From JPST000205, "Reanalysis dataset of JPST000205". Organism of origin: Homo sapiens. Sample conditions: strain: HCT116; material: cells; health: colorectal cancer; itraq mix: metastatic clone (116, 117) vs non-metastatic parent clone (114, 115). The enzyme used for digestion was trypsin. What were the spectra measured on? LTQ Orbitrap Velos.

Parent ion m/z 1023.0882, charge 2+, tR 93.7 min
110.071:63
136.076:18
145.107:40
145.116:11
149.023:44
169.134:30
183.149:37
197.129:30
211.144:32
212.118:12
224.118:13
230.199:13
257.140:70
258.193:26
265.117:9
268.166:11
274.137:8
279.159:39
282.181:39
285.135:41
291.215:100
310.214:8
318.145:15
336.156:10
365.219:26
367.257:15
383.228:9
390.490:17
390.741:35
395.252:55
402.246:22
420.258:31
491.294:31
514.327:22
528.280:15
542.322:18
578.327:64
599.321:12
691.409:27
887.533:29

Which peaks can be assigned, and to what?
110.071: imm H | 136.076: imm Y | 169.134: internal PV-CO | 183.149: internal PL-CO | 197.129: internal PV | 211.144: internal PL | 230.199: a1 | 257.140: internal HF-CO | 258.193: b1 | 265.117: internal TY | 268.166: internal APV | 282.181: internal PLA | 285.135: internal HF | 291.215: y1 | 310.214: internal PVI | 318.145: internal ATY-H2O | 336.156: internal ATY | 367.257: a2 | 383.228: internal PLAT | 395.252: b2 | 402.246: y2-H2O | 420.258: y2 | 491.294: y3 | 514.327: a3 | 542.322: b3 | 578.327: y4 | 691.409: y5 | 887.533: y7

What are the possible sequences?
[iTRAQ4plex]-IHFPLATYAPVISAEK[iTRAQ4plex], 99%